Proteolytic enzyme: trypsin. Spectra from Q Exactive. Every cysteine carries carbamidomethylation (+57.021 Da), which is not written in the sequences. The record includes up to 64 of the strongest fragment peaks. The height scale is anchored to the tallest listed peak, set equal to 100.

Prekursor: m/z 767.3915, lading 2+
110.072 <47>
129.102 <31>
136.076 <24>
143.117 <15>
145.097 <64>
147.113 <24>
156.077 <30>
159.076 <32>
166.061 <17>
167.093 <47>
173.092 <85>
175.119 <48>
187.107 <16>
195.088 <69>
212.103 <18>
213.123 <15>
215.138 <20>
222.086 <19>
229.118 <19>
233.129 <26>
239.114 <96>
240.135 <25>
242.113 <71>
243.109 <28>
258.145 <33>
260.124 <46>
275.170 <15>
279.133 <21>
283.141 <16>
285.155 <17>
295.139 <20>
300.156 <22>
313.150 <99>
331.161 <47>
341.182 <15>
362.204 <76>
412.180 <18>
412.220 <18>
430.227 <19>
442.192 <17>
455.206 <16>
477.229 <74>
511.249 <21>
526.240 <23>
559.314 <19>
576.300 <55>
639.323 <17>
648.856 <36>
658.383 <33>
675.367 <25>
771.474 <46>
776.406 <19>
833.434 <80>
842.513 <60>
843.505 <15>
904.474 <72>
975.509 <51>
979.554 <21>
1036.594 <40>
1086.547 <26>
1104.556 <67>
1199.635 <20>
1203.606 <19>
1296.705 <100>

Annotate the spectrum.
{"147.11": "y1 +K", "275.17": "y2 +Q", "362.20": "y3 +S", "477.23": "y4 +D", "576.30": "y5 +V", "675.37": "y6 +V", "776.41": "y7 +T", "833.43": "y8 +G", "904.47": "y9 +A", "975.51": "y10 +A", "1104.56": "y11 +E", "1203.61": "y12 +V", "173.09": "b2 +TA", "260.12": "b3 +S", "331.16": "b4 +A", "430.23": "b5 +V", "129.10": "y1-H2O", "258.15": "y2-NH3", "1086.55": "y11-H2O", "242.11": "b3-H2O", "313.15": "b4-H2O", "412.22": "b5-H2O", "145.10": "a2", "159.08": "internal AS", "229.12": "internal VE", "300.16": "internal AVE"}

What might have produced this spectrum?
TASAVEAAGTVVDSQK
Chance of being right: 0.99

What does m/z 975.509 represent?
mz=975.509; ion=y10; description=the last 10 residues (AAGTVVDSQK), charge 1+

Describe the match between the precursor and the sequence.
Error in ppm: +0.2 (calculated m/z 767.3914).